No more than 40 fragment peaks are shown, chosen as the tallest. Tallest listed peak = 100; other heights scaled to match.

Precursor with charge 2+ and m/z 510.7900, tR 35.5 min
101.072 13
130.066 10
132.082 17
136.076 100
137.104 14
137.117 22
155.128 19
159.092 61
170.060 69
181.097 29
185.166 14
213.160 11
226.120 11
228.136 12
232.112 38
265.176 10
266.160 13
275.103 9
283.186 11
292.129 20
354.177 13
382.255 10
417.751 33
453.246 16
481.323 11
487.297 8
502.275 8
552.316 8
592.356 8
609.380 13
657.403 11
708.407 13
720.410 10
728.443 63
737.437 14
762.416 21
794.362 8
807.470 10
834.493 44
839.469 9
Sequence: WPQQVVQK[Label:13C(6)15N(2)], probability 99%
Error: +1.1 ppm; Share of listed intensity explained: 40%; Bond coverage: 7 of 7; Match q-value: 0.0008; Taxon: Homo sapiens; Observed mass: 1019.565 Da; Order taken from the database: none
Marked peaks: 159.09: immonium W, 834.49: y7, 417.75: y7 2+, 137.12: y1-H2O, 155.13: y1, 453.25: int(PQQV), 737.44: y6, 101.07: immonium Q, 266.16: y2-NH3, 354.18: int(PQQ), 609.38: y5, 481.32: y4, 283.19: y2, 382.26: y3, 265.18: y2-H2O, 720.41: y6-NH3, 502.28: prec-NH3 2+, 552.32: int(PQQVV), 592.36: y5-NH3

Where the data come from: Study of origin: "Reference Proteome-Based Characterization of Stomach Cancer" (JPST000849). Sample source (organism): Homo sapiens. The proteins had been digested by trypsin. Run on Q Exactive, fragmented with HCD.